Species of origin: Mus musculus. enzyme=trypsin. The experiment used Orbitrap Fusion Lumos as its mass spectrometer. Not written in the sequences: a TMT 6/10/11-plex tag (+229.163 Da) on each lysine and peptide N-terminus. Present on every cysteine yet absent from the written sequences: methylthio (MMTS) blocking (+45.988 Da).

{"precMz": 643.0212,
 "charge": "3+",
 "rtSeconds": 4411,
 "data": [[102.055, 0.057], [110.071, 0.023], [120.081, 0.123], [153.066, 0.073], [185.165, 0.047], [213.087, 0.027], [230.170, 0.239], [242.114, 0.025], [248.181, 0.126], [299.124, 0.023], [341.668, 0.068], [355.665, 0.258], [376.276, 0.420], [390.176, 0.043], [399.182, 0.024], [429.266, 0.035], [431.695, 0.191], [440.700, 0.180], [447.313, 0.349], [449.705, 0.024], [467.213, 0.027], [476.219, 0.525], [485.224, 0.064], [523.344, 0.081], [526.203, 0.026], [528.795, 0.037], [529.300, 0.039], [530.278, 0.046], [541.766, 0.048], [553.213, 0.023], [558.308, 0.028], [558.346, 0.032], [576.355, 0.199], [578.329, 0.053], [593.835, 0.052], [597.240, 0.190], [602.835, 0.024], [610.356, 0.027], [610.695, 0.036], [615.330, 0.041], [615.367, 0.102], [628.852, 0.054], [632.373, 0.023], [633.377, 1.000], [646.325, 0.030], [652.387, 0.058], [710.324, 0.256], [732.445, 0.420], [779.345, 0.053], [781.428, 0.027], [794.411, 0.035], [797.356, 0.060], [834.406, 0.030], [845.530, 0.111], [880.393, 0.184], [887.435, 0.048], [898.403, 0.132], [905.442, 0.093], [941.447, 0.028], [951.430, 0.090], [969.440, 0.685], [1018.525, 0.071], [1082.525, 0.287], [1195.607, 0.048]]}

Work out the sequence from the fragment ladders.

A neutral mass of 1926.042 Da follows from the precursor at m/z 643.0212 with charge 3+.

y series read C-terminus first; origin at water plus a proton (19.018):
y1 376.276: +357.258 = K(+229.16)
y2 447.313: +71.037 = A
y3 576.355: +129.042 = E
y4 633.377: +57.022 = G
y5 732.445: +99.068 = V
y6 845.530: +113.085 = L/I
From the end of the y ladder to the whole peptide (MH+): 1081.52 = an unassigned stretch

b series, N-terminal end first, starting from the mass of a proton (1.007):
b2 526.203: +525.196 = a gap that could be C(+45.99) + M(+15.99), after taking off the terminal +229.16
b3 597.240: +71.037 = A
b4 710.324: +113.084 = L/I
b5 797.356: +87.032 = S
b6 898.403: +101.047 = T
b7 969.440: +71.037 = A
b8 1082.525: +113.085 = L/I
b9 1195.607: +113.082 = L/I

These steps get as far as [525.196 Da]ALSTALLVGEAK, leaving the gaps open. Read L as L or I.

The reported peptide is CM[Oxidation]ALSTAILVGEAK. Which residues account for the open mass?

525.196 Da is [TMT6plex]-C[Methylthio]M[Oxidation], whose residues add up to 525.195.
Peptide mass: 1926.039 Da (calculated).

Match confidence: 99%
Peak labels: 376.28 (y1), 447.31 (y2), 576.36 (y3), 633.38 (y4), 732.45 (y5), 845.53 (y6), 526.20 (b2), 597.24 (b3), 710.32 (b4), 797.36 (b5), 898.40 (b6), 969.44 (b7), 1082.53 (b8), 1195.61 (b9), 558.35 (y3-H2O), 615.37 (y4-H2O), 646.33 (b4-CH4SO), 779.35 (b5-H2O), 834.41 (b6-CH4SO), 880.39 (b6-H2O), 905.44 (b7-CH4SO), 951.43 (b7-H2O), 1018.53 (b8-CH4SO), 941.45 (a7), 102.06 (immonium E), 230.17 (intact tag)